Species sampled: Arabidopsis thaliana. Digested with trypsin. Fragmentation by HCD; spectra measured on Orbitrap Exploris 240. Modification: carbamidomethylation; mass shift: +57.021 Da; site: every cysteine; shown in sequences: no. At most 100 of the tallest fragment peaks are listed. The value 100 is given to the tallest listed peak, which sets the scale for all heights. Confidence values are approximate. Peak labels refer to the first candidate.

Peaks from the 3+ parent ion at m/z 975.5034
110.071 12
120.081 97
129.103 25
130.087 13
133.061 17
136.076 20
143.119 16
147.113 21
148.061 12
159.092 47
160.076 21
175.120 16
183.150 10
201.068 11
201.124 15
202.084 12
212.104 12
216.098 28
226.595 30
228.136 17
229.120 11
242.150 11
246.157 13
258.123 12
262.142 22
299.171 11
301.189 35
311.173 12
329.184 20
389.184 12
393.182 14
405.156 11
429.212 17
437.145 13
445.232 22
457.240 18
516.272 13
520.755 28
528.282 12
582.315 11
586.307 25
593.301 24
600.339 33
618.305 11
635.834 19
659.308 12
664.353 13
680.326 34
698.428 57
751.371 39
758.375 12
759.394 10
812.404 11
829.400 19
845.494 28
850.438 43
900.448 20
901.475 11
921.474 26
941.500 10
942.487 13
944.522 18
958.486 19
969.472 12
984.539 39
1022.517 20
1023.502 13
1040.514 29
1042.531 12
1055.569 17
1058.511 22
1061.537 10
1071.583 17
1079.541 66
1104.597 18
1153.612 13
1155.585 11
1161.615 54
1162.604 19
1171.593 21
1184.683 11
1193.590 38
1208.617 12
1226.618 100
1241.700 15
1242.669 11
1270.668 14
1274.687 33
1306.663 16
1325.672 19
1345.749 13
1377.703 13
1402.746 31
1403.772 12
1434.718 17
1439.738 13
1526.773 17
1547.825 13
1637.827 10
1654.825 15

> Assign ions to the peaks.
F immonium = 120.081; y1-18 = 129.103; y1-17 = 130.087; y1 = 147.113; int(SL) = 201.124; int(SN) = 202.084; b3 = 216.098; int(VGA) = 228.136; int(IQ) = 242.150; y2 = 262.142; int(GIQ) = 299.171; a4 = 301.189; b4-18 = 311.173; b4 = 329.184; y3 = 393.182; b5 = 457.240; y5 = 593.301; b7 = 659.308; y6 = 680.326; y7 = 751.371; b8 = 758.375; b9 = 829.400; y8 = 850.438; b10 = 900.448; y9 = 921.474; parent-18^3+ = 969.472; y10 = 1022.517; b12-18 = 1040.514; b12 = 1058.511; y11-18 = 1061.537; y11 = 1079.541; b13 = 1171.593; y12-18 = 1208.617; y12 = 1226.618; a14 = 1242.669; b14 = 1270.668; y13 = 1325.672; y14 = 1439.738; y15 = 1526.773; y17 = 1654.825

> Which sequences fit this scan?
SAGIQSDVAASALVGASNVFGTAVASSLMDK (high)

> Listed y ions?
y1, y2, y3, y5, y6, y7, y8, y9, y10, y11, y12, y13, y14, y15 and y17.